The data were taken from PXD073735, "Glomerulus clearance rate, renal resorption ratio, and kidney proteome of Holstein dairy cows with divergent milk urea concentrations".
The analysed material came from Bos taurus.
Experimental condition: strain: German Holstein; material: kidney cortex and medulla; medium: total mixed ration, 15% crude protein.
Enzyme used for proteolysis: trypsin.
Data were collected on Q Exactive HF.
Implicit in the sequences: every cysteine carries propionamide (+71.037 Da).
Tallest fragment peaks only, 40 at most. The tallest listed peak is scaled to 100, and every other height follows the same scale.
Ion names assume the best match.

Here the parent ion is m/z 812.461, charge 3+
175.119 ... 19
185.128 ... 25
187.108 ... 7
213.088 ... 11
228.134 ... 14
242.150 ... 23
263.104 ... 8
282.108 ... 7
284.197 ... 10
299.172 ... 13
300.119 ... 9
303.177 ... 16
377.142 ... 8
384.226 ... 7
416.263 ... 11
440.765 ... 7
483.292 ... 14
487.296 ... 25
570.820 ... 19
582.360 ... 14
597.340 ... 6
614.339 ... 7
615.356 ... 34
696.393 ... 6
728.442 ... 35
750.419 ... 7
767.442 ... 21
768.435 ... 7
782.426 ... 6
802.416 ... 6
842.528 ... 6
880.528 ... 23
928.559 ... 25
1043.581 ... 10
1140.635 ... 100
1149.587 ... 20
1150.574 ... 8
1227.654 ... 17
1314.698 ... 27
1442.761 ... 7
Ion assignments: 175.119 is y1 +R; 303.177 is y2 +Q; 416.263 is y3 +L; 487.296 is y4 +A; 615.356 is y5 +Q; 728.442 is y6 +L; 928.559 is y8 +SL; 1043.581 is y9 +D; 1140.635 is y10 +P; 570.820 is y10^2; 1227.654 is y11 +S; 614.339 is y11^2; 1314.698 is y12 +S; 1442.761 is y13 +Q; 185.128 is b2 +AL; 284.197 is b3 +V; 483.292 is b5 +QA; 582.360 is b6 +V; 767.442 is b8 +NA; 880.528 is b9 +I; 750.419 is b8-NH3; 213.088 is int PD; 228.134 is int VQ; 242.150 is int LQ; 282.108 is int SPD-H2O; 299.172 is int VQA; 300.119 is int SPD
Leading candidate: ALVQAVNAILQSSPDSLLQALQR
Confidence: 99%
Modifications: none
Formula: C106H183N31O34
Monoisotopic mass: 2434.3544 Da
Matched intensity: 84%
Backbone bonds with an ion: 18 of 22
Observed mass: 2434.361 Da
Stretches of unproven order: A1-L2, Q4-A5, N7-A8, S16-L17